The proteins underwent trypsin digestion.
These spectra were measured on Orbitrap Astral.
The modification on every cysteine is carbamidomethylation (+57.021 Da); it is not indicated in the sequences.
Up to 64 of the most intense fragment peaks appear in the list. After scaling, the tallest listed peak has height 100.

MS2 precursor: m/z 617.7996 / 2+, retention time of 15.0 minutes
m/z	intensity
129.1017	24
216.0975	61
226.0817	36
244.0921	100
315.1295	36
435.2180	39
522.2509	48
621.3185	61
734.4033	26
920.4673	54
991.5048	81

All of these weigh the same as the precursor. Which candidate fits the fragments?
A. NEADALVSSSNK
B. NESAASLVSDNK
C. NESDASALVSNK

Answer: A, NEADALVSSSNK. Matched b and y ions by option: 8 for A, 2 for B and 2 for C.

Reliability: confident, 99%
Marked peaks: 435.2180 [y4], 522.2509 [y5 +S], 621.3185 [y6 +V], 734.4033 [y7 +L], 920.4673 [y9 +DA], 991.5048 [y10 +A], 244.0921 [b2 +NE], 315.1295 [b3 +A], 129.1017 [y1-H2O], 226.0817 [b2-H2O], 216.0975 [a2]